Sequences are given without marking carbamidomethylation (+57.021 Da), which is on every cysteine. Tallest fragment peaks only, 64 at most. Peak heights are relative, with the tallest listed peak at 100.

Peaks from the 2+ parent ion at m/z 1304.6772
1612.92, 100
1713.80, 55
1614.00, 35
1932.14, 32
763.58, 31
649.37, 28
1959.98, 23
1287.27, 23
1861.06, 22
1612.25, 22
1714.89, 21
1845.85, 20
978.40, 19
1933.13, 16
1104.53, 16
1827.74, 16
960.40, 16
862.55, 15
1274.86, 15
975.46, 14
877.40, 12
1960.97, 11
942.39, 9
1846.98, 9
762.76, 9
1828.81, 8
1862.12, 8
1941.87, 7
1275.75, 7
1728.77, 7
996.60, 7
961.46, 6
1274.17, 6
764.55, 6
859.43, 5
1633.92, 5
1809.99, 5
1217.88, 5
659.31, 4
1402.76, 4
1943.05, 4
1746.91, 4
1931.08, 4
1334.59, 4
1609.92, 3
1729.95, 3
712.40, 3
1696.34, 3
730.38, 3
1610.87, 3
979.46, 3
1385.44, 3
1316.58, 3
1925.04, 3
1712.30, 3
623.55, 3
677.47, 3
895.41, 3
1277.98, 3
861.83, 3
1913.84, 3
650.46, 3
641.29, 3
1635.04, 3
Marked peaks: 649.37: y6, 763.58: y7 +N, 862.55: y8 +V, 975.46: y9 +I, 1104.53: y10 +E, 1274.86: y12 +GL, 1402.76: y13 +Q, 1612.92: y15 +PL, 1713.80: y16 +T, 1861.06: y17 +F, 1932.14: y18 +A, 677.47: b8, 895.41: b10 +AF, 996.60: b11 +T, 1334.59: b14 +PLQ, 1633.92: b17 +GLE, 1746.91: b18 +I, 1845.85: b19 +V, 1959.98: b20 +N, 659.31: b8-H2O, 730.38: b9-H2O, 877.40: b10-H2O, 978.40: b11-H2O, 1316.58: b14-H2O, 1728.77: b18-H2O, 1941.87: b20-H2O, 650.46: y6 iso1, 764.55: y7 iso1, 979.46: b11-H2O iso1, 1275.75: y12 iso1, 1614.00: y15 iso1, 1635.04: b17 iso1, 1714.89: y16 iso1, 1846.98: b19 iso1, 1862.12: y17 iso1, 1933.13: y18 iso1, 1960.97: b20 iso1
Top hit: SSGTASSVAFTPLQGLEIVNPQAAEK[Label:13C(6)]
Conf.: highly likely
Mods: a heavy SILAC label on K26; Monoisotopic mass: 2607.3487 Da; Precursor mass error: -3.4 ppm; Explained intensity: 77%; Bond coverage: 11 of 25; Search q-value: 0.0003; Protein match: U4/U6 small nuclear ribonucleoprotein Prp31 (Prpf31, Q8CCF0); Residues: 445-470; Species: Mus musculus

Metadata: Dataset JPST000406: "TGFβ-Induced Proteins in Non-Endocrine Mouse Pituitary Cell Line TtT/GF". The material is from Mus musculus. Sample conditions: strain: TtT/GF; material: cultured cells; silac mix: vehicle (light) and SB431542 TGFβ receptor I inhibitor (heavy); fraction: fraction 4. Proteolysis: trypsin. MS instrument: LTQ Orbitrap. Fragments were measured at unit resolution, so match them within 0.5 m/z.